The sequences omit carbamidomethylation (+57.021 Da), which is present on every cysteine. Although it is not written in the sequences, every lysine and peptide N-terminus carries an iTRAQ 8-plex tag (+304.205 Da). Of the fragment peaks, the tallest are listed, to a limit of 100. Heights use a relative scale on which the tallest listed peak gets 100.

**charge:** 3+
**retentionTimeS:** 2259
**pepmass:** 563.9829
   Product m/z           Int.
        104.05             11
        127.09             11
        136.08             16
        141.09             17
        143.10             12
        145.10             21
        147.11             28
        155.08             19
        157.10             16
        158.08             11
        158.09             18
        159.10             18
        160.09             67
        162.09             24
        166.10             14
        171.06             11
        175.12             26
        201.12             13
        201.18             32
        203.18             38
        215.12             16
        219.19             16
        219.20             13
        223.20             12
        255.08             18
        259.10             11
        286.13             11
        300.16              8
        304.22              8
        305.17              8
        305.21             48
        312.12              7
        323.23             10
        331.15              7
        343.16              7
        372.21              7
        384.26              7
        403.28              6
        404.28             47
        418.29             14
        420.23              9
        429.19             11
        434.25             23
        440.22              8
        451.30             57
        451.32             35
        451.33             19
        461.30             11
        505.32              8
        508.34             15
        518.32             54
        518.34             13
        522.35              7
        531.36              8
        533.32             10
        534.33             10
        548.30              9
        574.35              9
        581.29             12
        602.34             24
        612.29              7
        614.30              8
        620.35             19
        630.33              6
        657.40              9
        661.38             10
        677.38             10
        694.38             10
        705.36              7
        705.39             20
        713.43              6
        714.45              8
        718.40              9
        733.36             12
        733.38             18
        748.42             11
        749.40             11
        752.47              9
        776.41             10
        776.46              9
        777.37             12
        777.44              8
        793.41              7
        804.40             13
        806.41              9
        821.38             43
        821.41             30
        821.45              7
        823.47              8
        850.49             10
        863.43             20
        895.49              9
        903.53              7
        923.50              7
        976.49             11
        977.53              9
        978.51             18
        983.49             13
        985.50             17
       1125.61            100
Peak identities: 518.32 b2, 404.28 b1, 175.12 y1, 863.43 y7, 158.09 y1-17, 581.29 y4, 976.49 y8, 806.41 y6, 714.45 b4
Putative peptide: VNPVLGPQMFQR
How sure: strong, 90%
Runners-up: n/a
Chemical formula: C69[13C]7H124N21[15N]O19S | Precursor mass error: -4.2 ppm | Intensity explained: 13% | Bonds covered: 7 of 11 | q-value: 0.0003 | Neutral mass: 1688.927 Da | Stretches of unproven order: P3-V4, P7-Q8, M9-Q11

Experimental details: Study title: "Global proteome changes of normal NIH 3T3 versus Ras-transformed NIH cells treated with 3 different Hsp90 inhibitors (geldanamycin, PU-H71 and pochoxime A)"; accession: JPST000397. The sample comes from Mus musculus. Enzyme used for proteolysis: trypsin. Measured on TripleTOF 5600.